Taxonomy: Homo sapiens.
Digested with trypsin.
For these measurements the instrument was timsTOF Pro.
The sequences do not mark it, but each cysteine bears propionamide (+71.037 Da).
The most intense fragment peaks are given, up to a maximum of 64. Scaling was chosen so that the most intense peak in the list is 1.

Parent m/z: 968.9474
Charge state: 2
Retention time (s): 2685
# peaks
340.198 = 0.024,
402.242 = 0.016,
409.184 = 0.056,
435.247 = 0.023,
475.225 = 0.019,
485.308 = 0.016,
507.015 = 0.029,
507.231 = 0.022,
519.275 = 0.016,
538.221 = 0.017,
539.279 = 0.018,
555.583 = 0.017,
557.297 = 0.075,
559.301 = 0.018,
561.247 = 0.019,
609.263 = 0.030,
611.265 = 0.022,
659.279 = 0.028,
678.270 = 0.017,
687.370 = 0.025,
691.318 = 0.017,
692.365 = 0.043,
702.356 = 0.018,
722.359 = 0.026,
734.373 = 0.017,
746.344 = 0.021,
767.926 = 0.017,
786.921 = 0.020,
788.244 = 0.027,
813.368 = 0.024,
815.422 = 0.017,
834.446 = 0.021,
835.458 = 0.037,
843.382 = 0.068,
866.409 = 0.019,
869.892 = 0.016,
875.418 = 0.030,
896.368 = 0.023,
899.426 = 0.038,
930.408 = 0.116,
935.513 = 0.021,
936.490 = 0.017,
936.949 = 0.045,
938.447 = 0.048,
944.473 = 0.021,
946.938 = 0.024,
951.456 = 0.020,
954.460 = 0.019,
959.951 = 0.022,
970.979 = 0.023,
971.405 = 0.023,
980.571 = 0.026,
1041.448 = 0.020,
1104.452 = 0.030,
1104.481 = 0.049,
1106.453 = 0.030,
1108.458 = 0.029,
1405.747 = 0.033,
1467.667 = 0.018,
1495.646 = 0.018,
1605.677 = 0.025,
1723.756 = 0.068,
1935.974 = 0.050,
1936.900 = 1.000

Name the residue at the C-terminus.
Arginine (R)

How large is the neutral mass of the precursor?
First m/z − 1.00728, then × 2: 1935.880 Da.

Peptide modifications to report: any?
Yes, this peptide has oxidation on M15.

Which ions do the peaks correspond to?
409.18 (y3), 538.22 (y4), 539.28 (b5-18), 557.30 (b5), 609.26 (y5), 702.36 (b6-18), 815.42 (b7-18), 843.38 (y7), 866.41 (y8-64), 930.41 (y8), 936.95 (p-64(2+)), 959.95 (p-18(2+)), 1104.45 (y9), 1495.65 (y12), 1605.68 (y13-18)

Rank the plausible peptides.
TIVQDYICSPHAESM(ox)R 0.99

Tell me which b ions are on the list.
b5.

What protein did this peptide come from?
Ras-specific guanine nucleotide-releasing factor 2 (RASGRF2, O14827), residues 227 to 242.